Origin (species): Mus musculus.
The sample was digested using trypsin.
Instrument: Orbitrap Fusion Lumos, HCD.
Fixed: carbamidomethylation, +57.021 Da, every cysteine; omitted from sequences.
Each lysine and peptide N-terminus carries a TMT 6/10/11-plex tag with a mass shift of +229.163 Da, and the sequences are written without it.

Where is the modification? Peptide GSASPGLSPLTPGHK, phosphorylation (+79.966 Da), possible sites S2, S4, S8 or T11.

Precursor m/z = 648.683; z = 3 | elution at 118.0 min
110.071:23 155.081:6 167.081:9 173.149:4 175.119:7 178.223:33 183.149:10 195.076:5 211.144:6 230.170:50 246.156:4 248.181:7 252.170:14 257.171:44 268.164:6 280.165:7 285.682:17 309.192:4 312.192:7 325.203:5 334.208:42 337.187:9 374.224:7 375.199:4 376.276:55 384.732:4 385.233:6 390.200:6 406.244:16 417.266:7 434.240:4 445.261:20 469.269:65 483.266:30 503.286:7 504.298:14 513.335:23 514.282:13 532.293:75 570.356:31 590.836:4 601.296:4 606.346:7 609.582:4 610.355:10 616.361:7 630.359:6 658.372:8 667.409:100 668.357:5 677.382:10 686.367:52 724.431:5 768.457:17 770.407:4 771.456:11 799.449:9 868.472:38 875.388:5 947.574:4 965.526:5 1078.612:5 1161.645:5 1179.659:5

Site = S8; peptide = GSASPGLS(ph)PLTPGHK. With the modification on S8 there is a fit to y5(2+) at 384.732 and y5 at 768.457; with it on T11 there is not. Supporting ion data: b4 at 532.293, b6 at 686.367 and b7 at 799.449. Fit: S8, not S4. What is seen for b3 at 445.261, b4 at 532.293 and b6 at 686.367 fits S8 and does not fit S2.

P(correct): 99%
Fragment annotation: 110.071: imm. H, 155.081: int. PG, 183.149: int. PL-CO, 211.144: int. PL, 230.170: whole tag, 257.171: y2(2+), 268.164: int. PGL, 285.682: y3(2+), 312.192: int. PLT, 334.208: y4(2+), 374.224: b2, 376.276: y1, 384.732: y5(2+), 417.266: a3, 445.261: b3, 504.298: a4, 513.335: y2, 514.282: b4-H2O, 532.293: b4, 570.356: y3, 658.372: a6, 667.409: y4, 668.357: b6-H2O, 686.367: b6, 768.457: y5, 771.456: a7, 799.449: b7, 868.472: b8-H3PO4, 965.526: b9-H3PO4, 1078.612: b10-H3PO4, 1179.659: b11-H3PO4